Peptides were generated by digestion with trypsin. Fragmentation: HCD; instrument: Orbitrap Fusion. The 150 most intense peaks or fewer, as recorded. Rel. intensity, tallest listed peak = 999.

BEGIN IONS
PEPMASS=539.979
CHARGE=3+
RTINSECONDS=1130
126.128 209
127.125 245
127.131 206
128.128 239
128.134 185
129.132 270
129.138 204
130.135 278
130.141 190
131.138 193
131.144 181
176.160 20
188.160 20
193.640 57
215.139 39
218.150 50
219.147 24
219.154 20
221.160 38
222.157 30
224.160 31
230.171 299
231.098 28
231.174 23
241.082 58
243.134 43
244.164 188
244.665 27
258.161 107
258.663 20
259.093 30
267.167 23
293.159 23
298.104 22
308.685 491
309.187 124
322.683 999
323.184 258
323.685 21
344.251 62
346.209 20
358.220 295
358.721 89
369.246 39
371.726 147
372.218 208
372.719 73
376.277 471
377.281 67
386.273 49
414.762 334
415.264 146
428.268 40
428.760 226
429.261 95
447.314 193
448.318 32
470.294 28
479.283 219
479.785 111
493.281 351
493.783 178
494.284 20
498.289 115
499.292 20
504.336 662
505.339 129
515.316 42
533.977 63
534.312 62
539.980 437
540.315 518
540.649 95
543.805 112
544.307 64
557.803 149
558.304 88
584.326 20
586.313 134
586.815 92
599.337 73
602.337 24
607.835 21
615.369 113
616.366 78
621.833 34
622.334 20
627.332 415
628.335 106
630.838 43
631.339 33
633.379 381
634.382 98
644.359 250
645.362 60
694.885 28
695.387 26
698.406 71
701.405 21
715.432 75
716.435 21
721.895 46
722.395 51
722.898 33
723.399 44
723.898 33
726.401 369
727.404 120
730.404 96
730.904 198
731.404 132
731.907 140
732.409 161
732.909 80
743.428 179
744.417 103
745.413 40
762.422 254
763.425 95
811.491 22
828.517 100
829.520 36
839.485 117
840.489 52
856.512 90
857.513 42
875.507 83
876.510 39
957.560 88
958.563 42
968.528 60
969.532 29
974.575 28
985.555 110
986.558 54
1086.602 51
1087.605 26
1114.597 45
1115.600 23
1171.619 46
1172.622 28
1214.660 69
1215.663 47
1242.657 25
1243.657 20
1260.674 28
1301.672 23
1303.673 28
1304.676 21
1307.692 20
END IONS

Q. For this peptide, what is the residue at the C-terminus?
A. Lysine [K].

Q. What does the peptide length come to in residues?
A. 10 amino acid residues.

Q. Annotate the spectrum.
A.
ion	m/z
y(1)	376.277
y(2)	447.314
y(2)++	224.160
y(3)	504.336
y(4)	633.379
y(5)	762.422
y(6)	875.507
y(7)	974.575
b(1)	386.273
b(1)++	193.640
b(2)	515.316
b(2)++	258.161
b(3)	644.359
b(3)++	322.683
b(4)	743.428
b(4)++	372.218
b(5)	856.512
b(5)++	428.760
b(6)	985.555
b(6)++	493.281
b(7)	1114.597
b(7)++	557.803
b(8)	1171.619
b(8)++	586.313
b(9)	1242.657
b(9)++	621.833
y(4)-H2O	615.369
y(5)-H2O	744.417
y(8)-NH3++	543.805
y(9)-H2O	1214.660
y(9)-H2O++	607.835
b(2)-NH3	498.289
b(3)-NH3	627.332
b(4)-NH3	726.401
b(5)-NH3	839.485
b(6)-NH3	968.528
a(4)	715.432
a(5)	828.517
a(6)	957.560
a(7)	1086.602
parent-H2O+++	533.977
parent+++	539.980
internal LE-CO	215.139
internal EE-CO	231.098
internal EE-H2O	241.082
internal LE	243.134
internal EE	259.093
cleaved tag	230.171
reporter	126.128
reporter	127.125
reporter	127.131
reporter	128.128
reporter	128.134
reporter	129.132
reporter	129.138
reporter	130.135
reporter	130.141
reporter	131.138
reporter	131.144
cleaved tag iso1	231.174
b(2)++ iso1	258.663
b(3)++ iso1	323.184
b(3)++ iso2	323.685
b(4)++ iso1	372.719
y(1) iso1	377.281
b(5)++ iso1	429.261
y(2) iso1	448.318
b(6)++ iso1	493.783
b(6)++ iso2	494.284
b(2)-NH3 iso1	499.292
y(3) iso1	505.339
parent-H2O+++ iso1	534.312
parent+++ iso1	540.315
parent+++ iso2	540.649
y(8)-NH3++ iso1	544.307
b(7)++ iso1	558.304
b(8)++ iso1	586.815
y(4)-H2O iso1	616.366
b(9)++ iso1	622.334
b(3)-NH3 iso1	628.335
y(4) iso1	634.382
b(3) iso1	645.362
a(4) iso1	716.435
b(4)-NH3 iso1	727.404
y(5) iso1	763.425
a(5) iso1	829.520
b(5)-NH3 iso1	840.489
b(5) iso1	857.513
y(6) iso1	876.510
a(6) iso1	958.563
b(6)-NH3 iso1	969.532
b(6) iso1	986.558
a(7) iso1	1087.605
b(7) iso1	1115.600
b(8) iso1	1172.622
y(9)-H2O iso1	1215.663
b(9) iso1	1243.657

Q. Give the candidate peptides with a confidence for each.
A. (+229.16)-REEVLEEGAK(+229.16) - almost certain, 99%